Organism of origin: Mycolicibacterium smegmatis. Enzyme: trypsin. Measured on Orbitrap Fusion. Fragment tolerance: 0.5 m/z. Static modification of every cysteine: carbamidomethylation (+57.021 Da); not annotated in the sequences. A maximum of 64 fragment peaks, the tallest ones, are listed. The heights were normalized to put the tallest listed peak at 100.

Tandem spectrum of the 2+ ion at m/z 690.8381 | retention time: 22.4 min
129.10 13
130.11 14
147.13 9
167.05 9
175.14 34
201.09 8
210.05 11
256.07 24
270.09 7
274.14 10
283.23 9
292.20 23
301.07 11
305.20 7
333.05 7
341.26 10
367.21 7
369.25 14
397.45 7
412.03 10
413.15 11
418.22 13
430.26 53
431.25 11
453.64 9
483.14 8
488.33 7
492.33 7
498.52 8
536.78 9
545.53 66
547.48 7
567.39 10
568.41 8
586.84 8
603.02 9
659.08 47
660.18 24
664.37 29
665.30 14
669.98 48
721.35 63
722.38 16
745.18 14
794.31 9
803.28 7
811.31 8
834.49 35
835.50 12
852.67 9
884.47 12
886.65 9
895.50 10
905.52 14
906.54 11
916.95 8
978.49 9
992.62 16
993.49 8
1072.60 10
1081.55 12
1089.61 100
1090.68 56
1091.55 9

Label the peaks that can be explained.
y(1) (175.14) | y(4) (430.26) | y(5) (567.39) | y(6) (664.37) | y(7) (721.35) | y(8) (834.49) | y(9) (905.52) | y(10) (992.62) | y(11) (1089.61) | y(11)++ (545.53) | b(3) (292.20) | y(11)-NH3 (1072.60) | b(3)-H2O (274.14) | y(4) isotope (431.25) | y(6) isotope (665.30) | y(7) isotope (722.38) | y(8) isotope (835.50) | y(10) isotope (993.49) | y(11) isotope (1090.68)

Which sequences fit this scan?
GSM(ox)PSALGPHPSAR [99%]

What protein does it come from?
Aminotransferase/cysteine desulfurase (MSMEI_6196, I7GAN2), residues 44 to 57.

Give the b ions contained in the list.
b3.

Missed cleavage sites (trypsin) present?
Zero.

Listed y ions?
y1, y4, y5, y6, y7, y8, y9, y10 and y11.